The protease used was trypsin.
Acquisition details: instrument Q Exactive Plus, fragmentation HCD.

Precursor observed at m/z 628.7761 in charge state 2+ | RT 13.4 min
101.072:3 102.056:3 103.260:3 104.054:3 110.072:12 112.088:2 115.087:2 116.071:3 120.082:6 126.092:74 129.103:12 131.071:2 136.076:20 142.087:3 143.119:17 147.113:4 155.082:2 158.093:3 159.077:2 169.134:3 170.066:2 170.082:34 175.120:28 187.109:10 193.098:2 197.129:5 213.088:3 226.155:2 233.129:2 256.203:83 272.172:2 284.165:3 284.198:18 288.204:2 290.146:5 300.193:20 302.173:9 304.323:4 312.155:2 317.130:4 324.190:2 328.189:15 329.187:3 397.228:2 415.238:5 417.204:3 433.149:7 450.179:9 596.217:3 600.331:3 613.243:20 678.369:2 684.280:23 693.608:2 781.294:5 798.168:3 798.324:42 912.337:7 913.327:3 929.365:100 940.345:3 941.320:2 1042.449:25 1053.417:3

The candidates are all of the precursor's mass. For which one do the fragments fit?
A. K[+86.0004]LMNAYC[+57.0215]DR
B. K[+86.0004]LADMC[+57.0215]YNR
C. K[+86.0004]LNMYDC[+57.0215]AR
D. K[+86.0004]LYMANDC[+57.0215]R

A. Matched b and y ions stand at 9 for A, 4 for B, 5 for C and 5 for D.

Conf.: firm
Peaks accounted for:
y1: 175.120
y2: 290.146
y3: 450.179
y4: 613.243
y5: 684.280
y6: 798.324
y7: 929.365
y8: 1042.449
b2: 328.189
y1-NH3: 158.093
y3-NH3: 433.149
y4-NH3: 596.217
y6-NH3: 781.294
y7-NH3: 912.337
a1: 187.109
a2: 300.193
int MNA: 317.130
immonium M: 104.054
immonium R-NH3: 112.088
immonium Y: 136.076
b2 13C: 329.187
y7-NH3 13C: 913.327